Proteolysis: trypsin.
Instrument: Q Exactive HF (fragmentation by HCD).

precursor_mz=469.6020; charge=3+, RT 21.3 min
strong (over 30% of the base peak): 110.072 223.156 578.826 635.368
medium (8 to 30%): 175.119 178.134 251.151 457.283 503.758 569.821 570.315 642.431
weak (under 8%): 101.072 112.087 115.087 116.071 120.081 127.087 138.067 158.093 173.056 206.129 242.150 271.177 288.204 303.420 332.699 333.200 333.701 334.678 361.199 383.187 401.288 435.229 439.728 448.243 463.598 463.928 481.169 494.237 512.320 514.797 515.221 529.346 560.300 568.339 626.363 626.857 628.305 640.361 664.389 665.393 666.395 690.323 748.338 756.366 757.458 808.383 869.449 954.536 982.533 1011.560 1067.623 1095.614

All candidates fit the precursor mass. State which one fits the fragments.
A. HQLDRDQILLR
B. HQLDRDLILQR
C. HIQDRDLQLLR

Choice C (HIQDRDLQLLR).

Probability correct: 99%
Peak assignments:
m/z 101.072: immonium Q
m/z 110.072: immonium H
m/z 112.087: immonium R-17
m/z 158.093: y1-17
m/z 175.119: y1
m/z 223.156: a2
m/z 242.150: internal-IQ
m/z 251.151: b2
m/z 271.177: y2-17
m/z 288.204: y2
m/z 361.199: b3-18
m/z 383.187: b6^2+
m/z 401.288: y3
m/z 439.728: b7^2+
m/z 457.283: y7^2+
m/z 463.598: precursor-18^3+
m/z 463.928: precursor-17^3+
m/z 494.237: b4
m/z 503.758: b8^2+
m/z 512.320: y4-17
m/z 514.797: y8^2+
m/z 515.221: internal-QDRD
m/z 529.346: y4
m/z 560.300: b9^2+
m/z 569.821: y9-18^2+
m/z 570.315: y9-17^2+
m/z 578.826: y9^2+
m/z 626.363: y10-18^2+
m/z 626.857: y10-17^2+
m/z 635.368: y10^2+
m/z 642.431: y5
m/z 748.338: b6-17
m/z 757.458: y6
m/z 1011.560: y8-17